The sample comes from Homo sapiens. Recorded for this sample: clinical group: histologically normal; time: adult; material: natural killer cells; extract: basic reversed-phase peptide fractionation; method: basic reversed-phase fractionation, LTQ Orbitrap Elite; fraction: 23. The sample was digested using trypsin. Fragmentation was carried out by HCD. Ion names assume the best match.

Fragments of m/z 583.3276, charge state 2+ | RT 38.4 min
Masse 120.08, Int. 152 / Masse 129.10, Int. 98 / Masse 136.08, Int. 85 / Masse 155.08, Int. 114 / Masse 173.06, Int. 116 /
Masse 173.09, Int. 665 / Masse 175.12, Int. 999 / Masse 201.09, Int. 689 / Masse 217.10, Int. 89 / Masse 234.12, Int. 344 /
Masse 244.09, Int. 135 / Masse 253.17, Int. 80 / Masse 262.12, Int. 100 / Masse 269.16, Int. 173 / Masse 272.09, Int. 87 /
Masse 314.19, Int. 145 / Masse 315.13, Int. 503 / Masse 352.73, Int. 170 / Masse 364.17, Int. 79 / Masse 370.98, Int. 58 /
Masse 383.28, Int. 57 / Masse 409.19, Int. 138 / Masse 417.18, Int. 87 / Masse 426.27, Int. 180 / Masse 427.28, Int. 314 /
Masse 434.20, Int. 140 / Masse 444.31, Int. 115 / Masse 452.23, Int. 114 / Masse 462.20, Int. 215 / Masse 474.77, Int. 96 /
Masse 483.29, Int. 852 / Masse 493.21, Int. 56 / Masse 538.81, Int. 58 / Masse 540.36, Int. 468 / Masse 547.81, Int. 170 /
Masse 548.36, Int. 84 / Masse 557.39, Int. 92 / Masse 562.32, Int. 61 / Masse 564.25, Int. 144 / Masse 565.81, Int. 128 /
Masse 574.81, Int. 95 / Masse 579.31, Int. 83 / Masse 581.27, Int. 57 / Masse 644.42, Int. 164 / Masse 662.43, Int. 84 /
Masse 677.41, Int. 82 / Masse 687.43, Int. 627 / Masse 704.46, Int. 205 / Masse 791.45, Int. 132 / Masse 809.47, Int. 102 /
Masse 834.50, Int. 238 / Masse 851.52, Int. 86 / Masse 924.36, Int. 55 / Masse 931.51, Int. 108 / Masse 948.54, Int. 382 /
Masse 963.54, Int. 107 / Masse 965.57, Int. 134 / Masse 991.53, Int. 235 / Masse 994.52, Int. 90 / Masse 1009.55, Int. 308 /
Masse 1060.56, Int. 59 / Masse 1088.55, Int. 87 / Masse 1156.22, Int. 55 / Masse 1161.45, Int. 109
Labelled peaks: 175.12 (y_1) | 444.31 (y_3) | 557.39 (y_4) | 704.46 (y_5) | 352.73 (y_5²⁺) | 851.52 (y_6) | 426.27 (y_6²⁺) | 965.57 (y_7) | 483.29 (y_7²⁺) | 547.81 (y_8²⁺) | 201.09 (b_2) | 315.13 (b_3) | 462.20 (b_4) | 991.53 (b_8) | 314.19 (y_2-NH3) | 427.28 (y_3-NH3) | 540.36 (y_4-NH3) | 687.43 (y_5-NH3) | 834.50 (y_6-NH3) | 948.54 (y_7-NH3) | 474.77 (y_7-NH3²⁺) | 538.81 (y_8-H2O²⁺) | 173.09 (a_2) | 434.20 (a_4) | 963.54 (a_8) | 574.81 (prec-NH3²⁺) | 234.12 (internal-NF-CO) | 244.09 (internal-EN) | 262.12 (internal-NF) | 383.28 (internal-ILR) | 409.19 (internal-NFF) | 120.08 (imm(F))
Leading candidate: AENFFILRR (prob. 0.99)
Modified residues: none; Elemental formula: C54H84N16O13; Error: +0.2 ppm; Matched intensity: 73%; From protein: Actin-related protein 2/3 complex subunit 4 (ARPC4, P59998); Taxon: Homo sapiens; Measured neutral mass: 1164.641 Da